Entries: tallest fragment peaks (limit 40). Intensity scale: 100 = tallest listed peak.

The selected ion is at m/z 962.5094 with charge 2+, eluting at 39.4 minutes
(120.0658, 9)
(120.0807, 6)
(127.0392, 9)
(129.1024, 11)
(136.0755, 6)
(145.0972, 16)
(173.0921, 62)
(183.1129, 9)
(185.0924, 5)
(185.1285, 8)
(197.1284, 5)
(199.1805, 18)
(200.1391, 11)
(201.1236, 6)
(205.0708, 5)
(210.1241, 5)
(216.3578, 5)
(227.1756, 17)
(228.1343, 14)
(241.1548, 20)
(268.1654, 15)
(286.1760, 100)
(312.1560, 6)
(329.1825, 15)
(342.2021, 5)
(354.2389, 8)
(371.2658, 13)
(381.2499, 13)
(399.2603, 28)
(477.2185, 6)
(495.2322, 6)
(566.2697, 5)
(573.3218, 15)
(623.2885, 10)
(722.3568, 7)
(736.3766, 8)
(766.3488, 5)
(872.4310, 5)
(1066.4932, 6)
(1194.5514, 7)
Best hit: TALLLDNTQLGHNSVQVT
Match confidence: tentative
Other contenders: none
Fragment assignments:
y1	120.0658
b2	173.0921
b3	286.1760
b4	399.2603
y2-H2O	201.1236
y3-H2O	329.1825
b3-H2O	268.1654
b4-H2O	381.2499
a2	145.0972
a4	371.2658
AL internal	185.1285
LL-CO internal	199.1805
VQ-CO internal	200.1391
LL internal	227.1756
VQ internal	228.1343
LLD internal	342.2021

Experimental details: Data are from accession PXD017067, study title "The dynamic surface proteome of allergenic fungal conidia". Recorded for this sample: organism: Alternaria alternata; material: resting conidia. The peptides result from digestion with trypsin. Note that the instrument was Q Exactive.